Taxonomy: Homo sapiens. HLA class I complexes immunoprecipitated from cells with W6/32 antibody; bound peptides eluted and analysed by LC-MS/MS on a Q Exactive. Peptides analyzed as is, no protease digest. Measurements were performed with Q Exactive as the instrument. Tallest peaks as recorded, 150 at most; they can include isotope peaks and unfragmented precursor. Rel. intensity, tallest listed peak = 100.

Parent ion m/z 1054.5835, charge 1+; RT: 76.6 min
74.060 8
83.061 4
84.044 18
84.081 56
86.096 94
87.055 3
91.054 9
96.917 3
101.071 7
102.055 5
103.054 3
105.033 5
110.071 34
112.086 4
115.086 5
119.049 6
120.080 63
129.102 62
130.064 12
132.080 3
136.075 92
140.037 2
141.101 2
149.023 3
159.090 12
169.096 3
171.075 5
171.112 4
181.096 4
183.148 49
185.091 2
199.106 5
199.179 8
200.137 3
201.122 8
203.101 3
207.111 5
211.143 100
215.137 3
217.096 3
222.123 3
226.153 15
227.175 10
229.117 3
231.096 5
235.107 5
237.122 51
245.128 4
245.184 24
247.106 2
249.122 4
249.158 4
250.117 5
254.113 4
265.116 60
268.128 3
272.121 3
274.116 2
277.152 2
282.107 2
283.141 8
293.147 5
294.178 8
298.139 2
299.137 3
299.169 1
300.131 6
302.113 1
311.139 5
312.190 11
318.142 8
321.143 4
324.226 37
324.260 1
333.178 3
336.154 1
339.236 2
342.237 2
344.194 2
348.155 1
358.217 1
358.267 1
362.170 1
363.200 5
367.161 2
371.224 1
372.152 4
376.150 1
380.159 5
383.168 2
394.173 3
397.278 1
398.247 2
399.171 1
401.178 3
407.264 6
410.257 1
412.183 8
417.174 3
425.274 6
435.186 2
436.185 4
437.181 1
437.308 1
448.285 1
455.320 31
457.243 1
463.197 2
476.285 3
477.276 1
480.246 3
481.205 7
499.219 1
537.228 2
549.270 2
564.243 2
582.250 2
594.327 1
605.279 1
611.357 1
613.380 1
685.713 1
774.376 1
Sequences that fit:
1) TYFSTPLLL, very likely
Molecular formula: C52H79N9O14
Calculated monoisotopic mass: 1053.5746 Da
Error: +1.5 ppm
Share of listed intensity explained: 44%
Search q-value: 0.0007
Organism: Homo sapiens
Measured neutral mass: 1053.576 Da
Stretches of unproven order: T1-Y2
Assigned peaks: a1 at 74.060, immonium L/I at 86.096, immonium F at 120.080, immonium Y at 136.075, y2-H2O at 227.175, a2 at 237.122, y2 at 245.184, b2 at 265.116, TPL internal at 312.190, FST-H2O internal at 318.142, PLL internal at 324.226, FST internal at 336.154, y3 at 358.267, b3 at 412.183, TPLL internal at 425.274, y4 at 455.320, b4-H2O at 481.205, b4 at 499.219, b5-H2O at 582.250